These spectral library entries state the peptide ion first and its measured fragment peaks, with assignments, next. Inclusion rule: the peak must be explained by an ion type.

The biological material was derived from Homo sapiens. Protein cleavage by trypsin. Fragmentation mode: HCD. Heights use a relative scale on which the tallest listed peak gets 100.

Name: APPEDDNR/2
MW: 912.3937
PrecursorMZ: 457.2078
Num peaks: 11
141.103 38 a2+
169.098 20 b2+
175.121 3 y1+
289.163 21 y2+
373.161 12 y6++
404.191 4 y3+
421.688 36 y7++
519.222 6 y4+
554.215 4 internal-PPEDD
648.260 4 y5+
745.316 100 y6+
Match probability: 0.99

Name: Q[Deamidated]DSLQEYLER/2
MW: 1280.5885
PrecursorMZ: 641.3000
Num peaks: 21
136.075 18 Imm-Y
175.119 22 y1+
217.080 5 a2+
227.065 13 b2-H2O+
245.076 12 b2+
304.160 15 y2+
314.096 29 b3-H2O+
332.108 13 b3+
410.202 17 y6-H2O++
417.245 23 y3+
427.181 13 b4-H2O+
580.308 54 y4+
684.279 5 b6-H2O+
691.345 6 y5-H2O+
709.348 96 y5+
819.410 5 y6-H2O+
820.384 41 y6-NH3+
837.406 100 y6+
950.494 16 y7+
1037.517 33 y8+
1152.553 5 y9+
Match probability: 0.99

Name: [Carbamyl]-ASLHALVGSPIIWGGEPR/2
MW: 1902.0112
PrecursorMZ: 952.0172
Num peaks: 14
110.072 58 Imm-H
175.118 10 y1+
202.080 12 b2+
272.170 19 y2+
452.226 54 b4+
523.260 63 b5+
636.344 48 b6+
1024.553 45 y9+
1111.583 16 y10+
1168.615 100 y11+
1267.678 58 y12+
1380.766 56 y13+
1451.787 24 y14+
1588.832 14 y15+
Match probability: 0.99